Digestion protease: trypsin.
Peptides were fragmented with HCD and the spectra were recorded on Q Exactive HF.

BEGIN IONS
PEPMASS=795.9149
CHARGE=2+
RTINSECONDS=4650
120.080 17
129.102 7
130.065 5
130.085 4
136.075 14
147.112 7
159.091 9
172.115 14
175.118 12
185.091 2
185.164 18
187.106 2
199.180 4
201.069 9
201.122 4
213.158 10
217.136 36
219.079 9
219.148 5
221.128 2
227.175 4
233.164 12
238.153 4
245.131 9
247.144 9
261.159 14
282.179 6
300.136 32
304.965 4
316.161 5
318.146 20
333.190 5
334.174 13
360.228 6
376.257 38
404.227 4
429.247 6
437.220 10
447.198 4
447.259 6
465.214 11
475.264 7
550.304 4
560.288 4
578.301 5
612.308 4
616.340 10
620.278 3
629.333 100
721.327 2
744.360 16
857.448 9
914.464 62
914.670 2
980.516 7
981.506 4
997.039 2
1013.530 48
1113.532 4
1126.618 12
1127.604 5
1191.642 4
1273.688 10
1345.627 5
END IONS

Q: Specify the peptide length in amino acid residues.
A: 16 amino acid residues.

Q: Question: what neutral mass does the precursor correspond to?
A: Result 1589.815 Da; calc: (m/z − 1.00728) × 2.

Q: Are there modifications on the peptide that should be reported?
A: No modifications to list.

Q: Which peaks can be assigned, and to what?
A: 175.118 [y1+ +R], 629.333 [y7+], 744.360 [y8+ +D], 857.448 [y9+ +I], 914.464 [y10+ +G], 1013.530 [y11+ +V], 1126.618 [y12+ +I], 1273.688 [y13+ +F], 219.079 [b2+ +MS], 318.146 [b3+ +V], 465.214 [b4+ +F], 578.301 [b5+ +I], 612.308 [y7-NH3+], 201.069 [b2-H2O+], 300.136 [b3-H2O+], 560.288 [b5-H2O+], 437.220 [a4+], 550.304 [a5+], 185.164 [int. IV-CO], 187.106 [int. SV], 213.158 [int. IV], 219.148 [int. VF-CO], 233.164 [int. FI-CO], 247.144 [int. VF], 261.159 [int. FI], 334.174 [int. SVF], 360.228 [int. VFI], 447.259 [int. SVFI], 120.080 [immonium F]

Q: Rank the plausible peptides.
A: MSVFIVGIDPTGAAGR (confidence 0.99)

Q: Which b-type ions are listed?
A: b2, b3, b4 and b5.

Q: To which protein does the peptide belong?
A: Multiple PDZ domain protein (Mpdz, Q8VBX6), residues 1361 to 1376.

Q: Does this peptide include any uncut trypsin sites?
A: No.